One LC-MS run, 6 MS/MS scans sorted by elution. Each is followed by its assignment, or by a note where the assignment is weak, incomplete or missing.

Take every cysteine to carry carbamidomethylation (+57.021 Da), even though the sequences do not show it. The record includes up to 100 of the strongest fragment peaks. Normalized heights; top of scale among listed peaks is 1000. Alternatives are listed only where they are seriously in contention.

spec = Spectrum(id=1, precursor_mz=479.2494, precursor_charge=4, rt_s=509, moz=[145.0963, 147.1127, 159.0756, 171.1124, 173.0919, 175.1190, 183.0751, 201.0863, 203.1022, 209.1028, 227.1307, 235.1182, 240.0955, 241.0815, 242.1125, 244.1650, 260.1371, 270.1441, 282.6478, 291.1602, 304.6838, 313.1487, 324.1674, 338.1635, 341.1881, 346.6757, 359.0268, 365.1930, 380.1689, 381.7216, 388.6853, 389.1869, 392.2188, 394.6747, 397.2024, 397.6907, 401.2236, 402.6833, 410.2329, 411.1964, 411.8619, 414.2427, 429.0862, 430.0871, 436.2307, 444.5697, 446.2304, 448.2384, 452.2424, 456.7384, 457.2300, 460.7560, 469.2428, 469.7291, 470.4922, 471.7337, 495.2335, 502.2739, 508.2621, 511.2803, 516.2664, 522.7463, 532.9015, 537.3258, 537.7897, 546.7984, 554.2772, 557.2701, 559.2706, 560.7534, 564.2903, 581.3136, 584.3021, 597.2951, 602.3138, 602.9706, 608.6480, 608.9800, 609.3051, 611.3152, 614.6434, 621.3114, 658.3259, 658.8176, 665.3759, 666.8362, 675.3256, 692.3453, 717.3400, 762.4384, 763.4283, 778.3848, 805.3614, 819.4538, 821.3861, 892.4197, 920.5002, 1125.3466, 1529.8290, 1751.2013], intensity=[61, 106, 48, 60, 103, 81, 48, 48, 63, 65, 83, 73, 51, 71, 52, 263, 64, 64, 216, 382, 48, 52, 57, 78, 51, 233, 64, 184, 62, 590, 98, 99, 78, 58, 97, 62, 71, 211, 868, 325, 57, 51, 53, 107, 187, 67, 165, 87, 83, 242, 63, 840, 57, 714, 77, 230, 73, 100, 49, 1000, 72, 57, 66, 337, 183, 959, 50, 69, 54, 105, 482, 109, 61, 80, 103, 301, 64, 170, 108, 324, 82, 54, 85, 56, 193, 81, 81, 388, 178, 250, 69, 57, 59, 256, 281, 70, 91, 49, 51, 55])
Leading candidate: AGVHAQQEATTGPGAHRPK selected as M+1
Match confidence: very likely, 90%
Fragment assignments: 147.1127: y1 +K; 244.1650: y2 +P; 537.3258: y4 +HR; 304.6838: y5²⁺ +A; 665.3759: y6 +G; 762.4384: y7 +P; 381.7216: y7²⁺; 819.4538: y8 +G; 410.2329: y8²⁺; 920.5002: y9 +T; 460.7560: y9²⁺; 511.2803: y10²⁺ +T; 341.1881: y10³⁺; 546.7984: y11²⁺ +A; 611.3152: y12²⁺ +E; 614.6434: y18³⁺; 365.1930: b4; 436.2307: b5 +A; 564.2903: b6 +Q; 282.6478: b6²⁺; 692.3453: b7 +Q; 346.6757: b7²⁺; 821.3861: b8 +E; 411.1964: b8²⁺; 892.4197: b9 +A; 557.2701: b17³⁺; 452.2424: y9-NH3²⁺; 502.2739: y10-H2O²⁺; 537.7897: y11-H2O²⁺; 602.3138: y12-H2O²⁺; 666.8362: y13-NH3²⁺; 675.3256: b7-NH3; 338.1635: b7-NH3²⁺; 402.6833: b8-NH3²⁺; 145.0963: int AT-CO; 159.0756: int TG; 173.0919: int AT; 183.0751: int EA-H2O; 201.0863: int EA; 203.1022: int TT; 209.1028: int HA; 313.1487: int TGPG

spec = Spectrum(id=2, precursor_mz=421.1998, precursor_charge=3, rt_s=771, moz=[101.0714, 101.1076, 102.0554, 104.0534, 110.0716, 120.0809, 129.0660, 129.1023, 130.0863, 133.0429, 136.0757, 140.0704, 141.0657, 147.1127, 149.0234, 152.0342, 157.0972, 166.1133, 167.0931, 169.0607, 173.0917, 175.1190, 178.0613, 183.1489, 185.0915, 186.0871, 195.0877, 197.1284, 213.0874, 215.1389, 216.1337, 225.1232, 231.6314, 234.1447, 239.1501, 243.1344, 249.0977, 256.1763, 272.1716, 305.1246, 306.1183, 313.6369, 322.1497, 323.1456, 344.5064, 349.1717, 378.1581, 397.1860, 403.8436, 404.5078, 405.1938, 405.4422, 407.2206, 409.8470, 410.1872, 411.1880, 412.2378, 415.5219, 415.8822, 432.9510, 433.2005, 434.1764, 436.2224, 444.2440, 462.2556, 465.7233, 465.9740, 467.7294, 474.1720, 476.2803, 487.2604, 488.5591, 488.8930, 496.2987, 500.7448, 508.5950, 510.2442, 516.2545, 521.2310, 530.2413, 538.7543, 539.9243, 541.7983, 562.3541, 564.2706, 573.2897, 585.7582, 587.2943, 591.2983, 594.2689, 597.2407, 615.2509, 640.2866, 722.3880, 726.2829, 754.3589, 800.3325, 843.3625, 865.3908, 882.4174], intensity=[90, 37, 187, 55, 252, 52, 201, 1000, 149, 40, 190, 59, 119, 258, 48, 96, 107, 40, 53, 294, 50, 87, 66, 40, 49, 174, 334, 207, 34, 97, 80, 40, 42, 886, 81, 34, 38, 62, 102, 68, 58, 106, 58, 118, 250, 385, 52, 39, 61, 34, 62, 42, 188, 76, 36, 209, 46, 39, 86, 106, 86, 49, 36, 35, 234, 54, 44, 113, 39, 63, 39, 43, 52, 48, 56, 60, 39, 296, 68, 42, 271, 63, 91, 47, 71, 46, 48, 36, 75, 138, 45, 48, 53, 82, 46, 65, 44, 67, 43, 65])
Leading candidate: GQGHQYELN(deam)SK
Match confidence: near certain, 99%
Fragment assignments: 147.1127: y1 +K; 234.1447: y2 +S; 349.1717: y3 +N(deam); 462.2556: y4 +L; 231.6314: y4²⁺; 591.2983: y5 +E; 754.3589: y6 +Y; 882.4174: y7 +Q; 510.2442: y8²⁺ +H; 538.7543: y9²⁺ +G; 186.0871: b2 +GQ; 800.3325: b7; 129.1023: y1-H2O; 130.0863: y1-NH3; 216.1337: y2-H2O; 444.2440: y4-H2O; 573.2897: y5-H2O; 865.3908: y7-NH3; 433.2005: y7-NH3²⁺; 530.2413: y9-NH3²⁺; 594.2689: y10-NH3²⁺; 169.0607: b2-NH3; 415.5219: parent-NH3³⁺; 323.1456: int QGH; 101.0714: imm. Q; 101.1076: imm. K; 102.0554: imm. E; 110.0716: imm. H; 136.0757: imm. Y

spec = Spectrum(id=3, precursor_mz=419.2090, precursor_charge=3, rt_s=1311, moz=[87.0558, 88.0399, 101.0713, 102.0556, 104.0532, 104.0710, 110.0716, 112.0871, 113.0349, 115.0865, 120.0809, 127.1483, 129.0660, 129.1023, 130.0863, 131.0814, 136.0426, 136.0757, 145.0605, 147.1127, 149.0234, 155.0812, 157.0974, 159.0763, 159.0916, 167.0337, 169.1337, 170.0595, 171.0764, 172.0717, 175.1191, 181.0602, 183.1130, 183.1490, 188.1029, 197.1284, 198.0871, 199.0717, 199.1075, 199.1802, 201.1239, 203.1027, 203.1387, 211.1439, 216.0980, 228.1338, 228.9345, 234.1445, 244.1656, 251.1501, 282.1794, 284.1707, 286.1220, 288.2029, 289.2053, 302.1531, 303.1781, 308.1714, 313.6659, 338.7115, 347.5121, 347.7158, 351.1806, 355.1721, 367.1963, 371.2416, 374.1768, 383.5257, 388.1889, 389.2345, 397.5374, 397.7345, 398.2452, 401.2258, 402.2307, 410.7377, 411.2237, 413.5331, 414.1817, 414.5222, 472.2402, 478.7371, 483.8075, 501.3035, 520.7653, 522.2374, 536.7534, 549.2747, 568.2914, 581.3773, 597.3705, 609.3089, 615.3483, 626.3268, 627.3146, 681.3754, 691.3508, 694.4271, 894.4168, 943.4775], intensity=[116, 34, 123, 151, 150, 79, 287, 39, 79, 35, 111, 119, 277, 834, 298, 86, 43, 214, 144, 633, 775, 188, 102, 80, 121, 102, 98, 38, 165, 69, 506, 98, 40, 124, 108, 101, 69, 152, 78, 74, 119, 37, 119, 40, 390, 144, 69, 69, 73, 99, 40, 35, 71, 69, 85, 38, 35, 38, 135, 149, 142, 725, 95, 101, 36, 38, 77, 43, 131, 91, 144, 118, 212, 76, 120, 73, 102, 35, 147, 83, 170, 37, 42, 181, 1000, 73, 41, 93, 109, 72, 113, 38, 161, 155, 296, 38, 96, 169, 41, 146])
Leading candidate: TNPGMKPYGYK
Match confidence: near certain, 99%
Fragment assignments: 147.1127: y1 +K; 367.1963: y3 +GY; 627.3146: y5 +PY; 943.4775: y8 +GMK; 472.2402: y8²⁺; 520.7653: y9²⁺ +P; 347.5121: y9³⁺; 216.0980: b2 +TN; 129.1023: y1-H2O; 130.0863: y1-NH3; 198.0871: b2-H2O; 199.0717: b2-NH3; 355.1721: b7-NH3²⁺; 188.1029: a2; 413.5331: parent-NH3³⁺; 286.1220: int PGM; 87.0558: imm. N; 104.0532: imm. M; 136.0757: imm. Y

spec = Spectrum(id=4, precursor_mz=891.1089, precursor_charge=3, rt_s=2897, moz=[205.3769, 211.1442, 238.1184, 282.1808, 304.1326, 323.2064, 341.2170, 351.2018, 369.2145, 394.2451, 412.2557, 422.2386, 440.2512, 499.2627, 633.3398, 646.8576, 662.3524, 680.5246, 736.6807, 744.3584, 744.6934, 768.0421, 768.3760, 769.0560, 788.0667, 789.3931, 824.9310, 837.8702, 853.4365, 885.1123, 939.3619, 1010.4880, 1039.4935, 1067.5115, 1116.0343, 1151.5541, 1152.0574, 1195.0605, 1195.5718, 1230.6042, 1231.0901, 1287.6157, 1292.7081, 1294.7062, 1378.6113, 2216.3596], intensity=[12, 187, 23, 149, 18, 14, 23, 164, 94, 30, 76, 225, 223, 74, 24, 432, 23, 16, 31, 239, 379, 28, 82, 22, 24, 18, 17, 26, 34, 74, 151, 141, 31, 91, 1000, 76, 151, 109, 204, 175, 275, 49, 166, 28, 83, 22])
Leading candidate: PLASAPGGPGCGPGSDPVVPQRAPSGER selected as M+1
Match confidence: very likely, 90%
Fragment assignments: 499.2627: y9²⁺; 1292.7081: y12 +PVV; 646.8576: y12²⁺; 824.9310: y16²⁺; 853.4365: y17²⁺ +G; 1010.4880: y20²⁺ +PGC; 1067.5115: y22²⁺ +GG; 1116.0343: y23²⁺ +P; 1151.5541: y24²⁺ +A; 1195.0605: y25²⁺ +S; 211.1442: b2 +PL; 282.1808: b3 +A; 369.2145: b4 +S; 440.2512: b5 +A; 1378.6113: b16; 351.2018: b4-H2O; 422.2386: b5-H2O; 633.3398: b8-H2O; 341.2170: a4; 412.2557: a5; 1152.0574: y24²⁺ 13C; 1195.5718: y25²⁺ 13C

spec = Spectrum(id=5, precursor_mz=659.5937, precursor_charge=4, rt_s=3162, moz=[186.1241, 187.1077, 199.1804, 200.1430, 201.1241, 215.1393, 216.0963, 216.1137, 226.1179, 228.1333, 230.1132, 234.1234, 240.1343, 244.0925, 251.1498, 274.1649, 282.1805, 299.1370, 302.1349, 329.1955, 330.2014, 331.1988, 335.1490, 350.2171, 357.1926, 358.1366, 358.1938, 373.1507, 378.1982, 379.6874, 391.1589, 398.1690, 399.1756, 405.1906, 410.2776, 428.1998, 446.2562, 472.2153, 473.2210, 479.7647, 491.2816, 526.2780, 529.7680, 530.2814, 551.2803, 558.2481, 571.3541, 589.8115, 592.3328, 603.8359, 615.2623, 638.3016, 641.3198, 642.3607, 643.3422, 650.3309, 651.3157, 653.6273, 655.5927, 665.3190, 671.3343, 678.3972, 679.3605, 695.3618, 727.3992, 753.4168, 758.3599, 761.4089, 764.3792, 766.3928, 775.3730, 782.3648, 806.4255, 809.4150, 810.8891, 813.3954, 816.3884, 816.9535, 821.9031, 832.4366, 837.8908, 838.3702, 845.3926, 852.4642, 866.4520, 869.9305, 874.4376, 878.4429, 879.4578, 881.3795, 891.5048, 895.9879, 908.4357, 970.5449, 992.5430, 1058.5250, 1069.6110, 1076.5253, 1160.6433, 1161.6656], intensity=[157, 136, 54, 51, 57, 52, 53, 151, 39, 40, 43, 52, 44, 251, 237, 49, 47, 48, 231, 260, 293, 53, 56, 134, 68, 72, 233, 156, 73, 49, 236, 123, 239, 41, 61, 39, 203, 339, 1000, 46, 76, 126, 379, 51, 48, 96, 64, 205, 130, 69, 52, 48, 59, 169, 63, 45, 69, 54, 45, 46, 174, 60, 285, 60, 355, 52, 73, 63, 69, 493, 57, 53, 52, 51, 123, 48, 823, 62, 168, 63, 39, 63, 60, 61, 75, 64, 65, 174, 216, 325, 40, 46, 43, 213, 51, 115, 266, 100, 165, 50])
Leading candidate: KNEADISSSANTQKPALLSSTLSSGK selected as M+1
Match confidence: likely, 75%
Alternatives: KNEADISSSAN(deam)TQKPALLSSTLSSGK, long shot, 10%
Fragment assignments (first sequence): 378.1982: y4; 491.2816: y5 +L; 592.3328: y6 +T; 679.3605: y7 +S; 766.3928: y8 +S; 1160.6433: y12; 558.2481: b5; 671.3343: b6 +I; 758.3599: b7 +S; 379.6874: b7²⁺; 845.3926: b8 +S; 821.9031: b16²⁺; 878.4429: b17²⁺ +L; 186.1241: y2-H2O; 187.1077: y2-NH3; 226.1179: b2-NH3; 813.3954: b16-NH3²⁺; 869.9305: b17-NH3²⁺; 643.3422: a6

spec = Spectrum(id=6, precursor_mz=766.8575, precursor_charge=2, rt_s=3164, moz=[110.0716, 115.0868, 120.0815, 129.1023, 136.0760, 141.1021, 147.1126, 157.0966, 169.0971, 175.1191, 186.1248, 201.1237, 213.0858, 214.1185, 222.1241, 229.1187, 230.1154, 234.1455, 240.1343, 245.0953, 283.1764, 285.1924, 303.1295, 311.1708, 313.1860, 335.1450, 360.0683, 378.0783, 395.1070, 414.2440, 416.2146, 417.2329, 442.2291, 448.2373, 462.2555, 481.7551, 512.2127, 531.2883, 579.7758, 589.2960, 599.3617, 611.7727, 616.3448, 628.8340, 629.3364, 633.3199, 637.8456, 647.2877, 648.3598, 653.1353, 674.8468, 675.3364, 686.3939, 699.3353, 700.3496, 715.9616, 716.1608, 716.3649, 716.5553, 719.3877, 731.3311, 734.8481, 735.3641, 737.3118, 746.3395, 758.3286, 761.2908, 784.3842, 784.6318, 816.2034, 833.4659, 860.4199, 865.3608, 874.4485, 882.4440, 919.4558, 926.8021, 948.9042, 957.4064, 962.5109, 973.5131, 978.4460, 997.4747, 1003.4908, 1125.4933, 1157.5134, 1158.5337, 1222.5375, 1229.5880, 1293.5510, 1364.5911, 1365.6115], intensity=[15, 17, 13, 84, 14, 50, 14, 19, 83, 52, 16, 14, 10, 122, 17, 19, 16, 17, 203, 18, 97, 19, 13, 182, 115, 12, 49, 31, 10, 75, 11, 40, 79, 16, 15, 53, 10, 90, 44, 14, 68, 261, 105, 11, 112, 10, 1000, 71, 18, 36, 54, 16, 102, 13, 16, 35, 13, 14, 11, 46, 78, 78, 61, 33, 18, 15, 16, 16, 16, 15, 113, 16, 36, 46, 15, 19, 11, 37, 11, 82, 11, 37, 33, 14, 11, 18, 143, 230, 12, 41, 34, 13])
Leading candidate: APAAPM(ox)IQCELCR
Match confidence: near certain, 99%
Fragment assignments: 175.1191: y1 +R; 335.1450: y2 +C; 448.2373: y3 +L; 737.3118: y5 +CE; 865.3608: y6 +Q; 978.4460: y7 +I; 1125.4933: y8 +M(ox); 1222.5375: y9 +P; 611.7727: y9²⁺; 1293.5510: y10 +A; 647.2877: y10²⁺; 1364.5911: y11 +A; 731.3311: y12²⁺ +P; 169.0971: b2 +AP; 240.1343: b3 +A; 311.1708: b4 +A; 1158.5337: y9-CH4SO; 579.7758: y9-CH4SO²⁺; 699.3353: y12-CH4SO²⁺; 222.1241: b3-H2O; 141.1021: a2; 283.1764: a4; 758.3286: parent-NH3²⁺

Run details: Sampled organism(s): Homo sapiens. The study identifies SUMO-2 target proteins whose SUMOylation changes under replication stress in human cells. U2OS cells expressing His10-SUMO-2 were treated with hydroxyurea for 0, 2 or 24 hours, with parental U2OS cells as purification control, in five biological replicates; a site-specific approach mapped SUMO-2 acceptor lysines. Conditions of this sample: strain: U2OS; treatment: untreated; time: 0 h; extract: His10-SUMO-2 conjugate purification (denaturing). Peptides were generated by digestion with trypsin. The method of fragmentation was HCD.